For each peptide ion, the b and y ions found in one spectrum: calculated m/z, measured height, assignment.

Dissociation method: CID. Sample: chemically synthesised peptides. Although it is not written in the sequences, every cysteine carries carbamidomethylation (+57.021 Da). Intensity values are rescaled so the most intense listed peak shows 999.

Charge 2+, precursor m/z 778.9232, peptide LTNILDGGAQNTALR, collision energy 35
BEGIN PEAKS
1. 288.203 64 y2
2. 329.182 127 b3
3. 359.240 84 y3
4. 387.217 1 y7(2+)
5. 442.266 265 b4
6. 444.238 6 y9(2+)
7. 460.288 116 y4
8. 555.350 202 b5
9. 558.294 53 y11(2+)
10. 574.331 246 y5
11. 614.836 14 y12(2+)
12. 670.377 286 b6
13. 671.857 164 y13(2+)
14. 702.389 284 y6
15. 722.381 36 y14(2+)
16. 727.398 72 b7
17. 773.426 133 y7
18. 784.420 6 b8
19. 830.448 256 y8
20. 855.457 108 b9
21. 887.469 824 y9
22. 983.516 109 b10
23. 1002.496 999 y10
24. 1097.559 105 b11
25. 1115.580 780 y11
26. 1198.606 56 b12
27. 1228.664 78 y12
28. 1269.643 44 b13
29. 1342.707 25 y13
30. 1382.727 76 b14
31. 1443.755 1 y14
END PEAKS

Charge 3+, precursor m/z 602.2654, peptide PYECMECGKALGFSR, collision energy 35
BEGIN PEAKS
1. 175.119 5 y1
2. 261.123 81 b2
3. 262.151 14 y2
4. 290.166 7 y5(2+)
5. 389.732 78 y7(2+)
6. 390.166 78 b3
7. 409.219 28 y3
8. 418.243 23 y8(2+)
9. 466.241 168 y4
10. 498.258 117 y9(2+)
11. 550.197 38 b4
12. 562.779 35 y10(2+)
13. 579.325 130 y5
14. 613.736 35 b10(2+)
15. 628.300 70 y11(2+)
16. 650.362 181 y6
17. 670.278 24 b11(2+)
18. 681.237 23 b5
19. 698.788 3 b12(2+)
20. 708.315 385 y12(2+)
21. 772.836 999 y13(2+)
22. 778.457 17 y7
23. 810.280 68 b6
24. 835.478 26 y8
25. 854.368 588 y14(2+)
26. 970.310 25 b7
27. 995.509 18 y9
28. 1027.332 18 b8
29. 1124.552 13 y10
30. 1155.427 9 b9
31. 1226.464 4 b10
32. 1255.592 7 y11
END PEAKS

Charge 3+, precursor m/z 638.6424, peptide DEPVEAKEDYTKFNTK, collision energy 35
BEGIN PEAKS
1. 245.077 48 b2
2. 248.160 3 y2
3. 255.140 1 y4(2+)
4. 319.187 3 y5(2+)
5. 342.130 6 b3
6. 362.203 5 y3
7. 369.711 8 y6(2+)
8. 385.190 6 b7(2+)
9. 441.198 7 b4
10. 449.711 1 b8(2+)
11. 451.243 58 y7(2+)
12. 507.225 4 b9(2+)
13. 508.756 37 y8(2+)
14. 509.272 63 y4
15. 570.241 13 b5
16. 573.277 18 y9(2+)
17. 588.756 13 b10(2+)
18. 637.325 1 y10(2+)
19. 637.367 1 y5
20. 641.278 2 b6
21. 672.843 57 y11(2+)
22. 703.328 3 b12(2+)
23. 737.365 199 y12(2+)
24. 738.414 69 y6
25. 769.373 23 b7
26. 776.862 4 b13(2+)
27. 786.899 107 y13(2+)
28. 833.883 2 b14(2+)
29. 835.425 999 y14(2+)
30. 898.415 14 b8
31. 901.478 15 y7
32. 1013.442 24 b9
33. 1016.505 9 y8
34. 1145.547 9 y9
35. 1176.505 2 b10
36. 1273.642 2 y10
37. 1277.553 2 b11
38. 1344.679 2 y11
39. 1473.722 1 y12
40. 1572.790 1 y13
END PEAKS

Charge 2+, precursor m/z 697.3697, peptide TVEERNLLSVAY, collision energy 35
BEGIN PEAKS
1. 201.123 15 b2
2. 253.118 198 y2
3. 330.166 13 b3
4. 352.187 42 y3
5. 365.180 3 b6(2+)
6. 439.219 221 y4
7. 459.209 9 b4
8. 468.269 57 y8(2+)
9. 478.264 26 b8(2+)
10. 521.780 53 b9(2+)
11. 552.303 62 y5
12. 571.314 246 b10(2+)
13. 606.833 999 b11(2+)
14. 615.310 241 b5
15. 665.387 48 y6
16. 729.353 22 b6
17. 779.430 11 y7
18. 842.437 120 b7
19. 935.531 13 y8
20. 955.521 480 b8
21. 1042.553 150 b9
22. 1064.573 18 y9
23. 1141.621 361 b10
24. 1193.616 27 y10
25. 1212.658 46 b11
26. 1292.684 1 y11
END PEAKS

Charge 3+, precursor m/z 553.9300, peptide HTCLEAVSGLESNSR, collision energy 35
BEGIN PEAKS
1. 175.119 14 y1
2. 200.076 1 b3(2+)
3. 232.117 1 y4(2+)
4. 239.114 7 b2
5. 262.151 109 y2
6. 296.638 22 y5(2+)
7. 321.139 17 b5(2+)
8. 353.180 65 y6(2+)
9. 356.658 102 b6(2+)
10. 376.194 327 y3
11. 381.691 82 y7(2+)
12. 406.192 455 b7(2+)
13. 425.207 335 y8(2+)
14. 449.708 435 b8(2+)
15. 463.226 630 y4
16. 474.741 66 y9(2+)
17. 478.219 98 b9(2+)
18. 510.259 34 y10(2+)
19. 512.229 19 b4
20. 534.761 999 b10(2+)
21. 592.269 718 y5
22. 599.282 695 b11(2+)
23. 631.323 9 y12(2+)
24. 641.271 68 b5
25. 642.798 526 b12(2+)
26. 699.820 136 b13(2+)
27. 705.353 166 y6
28. 711.338 6 y13(2+)
29. 712.308 225 b6
30. 743.336 66 b14(2+)
31. 762.374 301 y7
32. 811.377 375 b7
33. 849.406 270 y8
34. 898.409 123 b8
35. 948.474 8 y9
36. 955.430 235 b9
37. 1019.512 5 y10
38. 1068.514 19 b10
39. 1197.557 1 b11
END PEAKS

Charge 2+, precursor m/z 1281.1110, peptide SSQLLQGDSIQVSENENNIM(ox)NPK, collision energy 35
BEGIN PEAKS
1. 358.208 6 y3
2. 416.214 29 b4
3. 505.244 77 y4
4. 529.298 74 b5
5. 618.328 54 y5
6. 653.291 4 y11(2+)
7. 657.357 55 b6
8. 714.378 22 b7
9. 732.371 68 y6
10. 823.396 7 y14(2+)
11. 829.405 72 b8
12. 846.414 100 y7
13. 916.437 46 b9
14. 924.426 8 y16(2+)
15. 952.936 6 y17(2+)
16. 975.456 110 y8
17. 1016.966 84 y18(2+)
18. 1029.521 123 b10
19. 1073.508 152 y19(2+)
20. 1089.499 231 y9
21. 1130.050 37 y20(2+)
22. 1157.580 114 b11
23. 1194.079 25 y21(2+)
24. 1218.542 161 y10
25. 1237.595 21 y22(2+)
26. 1256.648 369 b12
27. 1305.574 999 y11
28. 1343.680 34 b13
29. 1404.642 370 y12
30. 1472.723 40 b14
31. 1532.701 517 y13
32. 1586.766 27 b15
33. 1645.785 96 y14
34. 1715.808 68 b16
35. 1732.817 161 y15
36. 1829.851 30 b17
37. 1847.844 47 y16
38. 1904.865 242 y17
39. 1943.894 21 b18
END PEAKS

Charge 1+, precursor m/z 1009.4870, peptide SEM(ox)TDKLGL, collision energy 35
BEGIN PEAKS
1. 302.207 2 y3
2. 364.117 73 b3
3. 430.302 108 y4
4. 465.165 39 b4
5. 545.329 46 y5
6. 580.192 266 b5
7. 646.377 57 y6
8. 708.287 174 b6
9. 793.412 184 y7
10. 821.371 999 b7
11. 878.392 214 b8
12. 922.455 3 y8
END PEAKS

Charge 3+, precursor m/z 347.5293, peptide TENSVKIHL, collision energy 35
BEGIN PEAKS
1. 132.102 57 y1
2. 135.084 1 y2(2+)
3. 231.098 154 b2
4. 255.674 15 y4(2+)
5. 269.161 19 y2
6. 305.208 5 y5(2+)
7. 330.172 45 b6(2+)
8. 345.140 1 b3
9. 348.724 1 y6(2+)
10. 382.245 43 y3
11. 386.714 4 b7(2+)
12. 405.745 999 y7(2+)
13. 432.173 20 b4
14. 455.243 253 b8(2+)
15. 470.267 708 y8(2+)
16. 510.340 44 y4
17. 531.241 5 b5
18. 609.408 7 y5
19. 659.336 1 b6
20. 696.440 5 y6
21. 772.420 2 b7
22. 810.483 1 y7
END PEAKS

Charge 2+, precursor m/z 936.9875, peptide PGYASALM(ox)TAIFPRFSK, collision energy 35
BEGIN PEAKS
1. 318.145 44 b3
2. 381.213 24 y3
3. 389.182 86 b4
4. 476.214 59 b5
5. 483.282 17 y8(2+)
6. 537.314 50 y4
7. 547.251 93 b6
8. 607.324 24 y10(2+)
9. 634.367 917 y5
10. 660.335 160 b7
11. 699.384 27 y12(2+)
12. 742.900 87 y13(2+)
13. 778.419 83 y14(2+)
14. 781.436 999 y6
15. 807.371 141 b8
16. 820.419 81 b15(2+)
17. 859.950 81 y15(2+)
18. 863.935 106 b16(2+)
19. 888.461 108 y16(2+)
20. 894.520 397 y7
21. 908.418 127 b9
22. 965.557 226 y8
23. 979.455 145 b10
24. 1066.604 304 y9
25. 1092.539 428 b11
26. 1213.640 224 y10
27. 1239.608 308 b12
28. 1326.724 183 y11
29. 1336.661 31 b13
30. 1397.761 103 y12
31. 1484.793 141 y13
32. 1492.762 48 b14
33. 1555.830 27 y14
34. 1639.830 7 b15
35. 1718.893 3 y15
36. 1726.862 10 b16
37. 1775.915 4 y16
END PEAKS

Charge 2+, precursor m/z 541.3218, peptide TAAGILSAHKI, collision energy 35
BEGIN PEAKS
1. 173.092 106 b2
2. 244.129 70 b3
3. 260.197 154 y2
4. 278.166 16 y5(2+)
5. 301.151 102 b4
6. 334.708 14 y6(2+)
7. 391.250 25 y7(2+)
8. 397.256 171 y3
9. 411.727 7 b9(2+)
10. 414.235 220 b5
11. 419.761 95 y8(2+)
12. 455.279 999 y9(2+)
13. 468.293 123 y4
14. 475.775 273 b10(2+)
15. 490.798 119 y10(2+)
16. 527.319 91 b6
17. 555.325 363 y5
18. 614.351 21 b7
19. 668.409 779 y6
20. 685.388 15 b8
21. 781.493 119 y7
22. 822.447 168 b9
23. 838.515 252 y8
24. 909.552 255 y9
25. 950.542 23 b10
26. 980.589 7 y10
END PEAKS

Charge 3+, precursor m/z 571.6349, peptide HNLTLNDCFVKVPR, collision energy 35
BEGIN PEAKS
1. 175.119 19 y1
2. 183.100 4 b3(2+)
3. 186.124 1 y3(2+)
4. 250.171 11 y4(2+)
5. 252.109 168 b2
6. 272.172 142 y2
7. 290.166 2 b5(2+)
8. 299.705 33 y5(2+)
9. 347.188 112 b6(2+)
10. 365.193 45 b3
11. 371.240 173 y3
12. 373.240 48 y6(2+)
13. 404.701 29 b7(2+)
14. 453.255 349 y7(2+)
15. 466.241 35 b4
16. 484.716 15 b8(2+)
17. 499.335 281 y4
18. 510.768 33 y8(2+)
19. 558.251 23 b9(2+)
20. 567.790 1 y9(2+)
21. 579.325 29 b5
22. 598.404 188 y5
23. 607.785 6 b10(2+)
24. 624.332 85 y10(2+)
25. 693.368 32 b6
26. 721.366 48 b12(2+)
27. 731.398 802 y12(2+)
28. 745.472 88 y6
29. 788.419 999 y13(2+)
30. 808.395 147 b7
31. 905.503 55 y7
32. 968.425 46 b8
33. 1020.530 22 y8
34. 1115.494 43 b9
35. 1134.572 30 y9
36. 1214.562 36 b10
37. 1247.656 10 y10
38. 1342.657 1 b11
39. 1348.704 7 y11
END PEAKS

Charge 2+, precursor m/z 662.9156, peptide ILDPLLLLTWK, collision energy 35
BEGIN PEAKS
1. 227.175 165 b2
2. 333.192 46 y2
3. 342.202 288 b3
4. 434.240 152 y3
5. 439.255 26 b4
6. 492.318 111 y8(2+)
7. 547.324 180 y4
8. 549.832 282 y9(2+)
9. 552.339 61 b5
10. 606.374 20 y10(2+)
11. 773.492 64 y6
12. 778.507 145 b7
13. 886.576 22 y7
14. 891.591 105 b8
15. 983.629 687 y8
16. 992.639 28 b9
17. 1098.656 999 y9
18. 1178.718 18 b10
19. 1211.740 32 y10
END PEAKS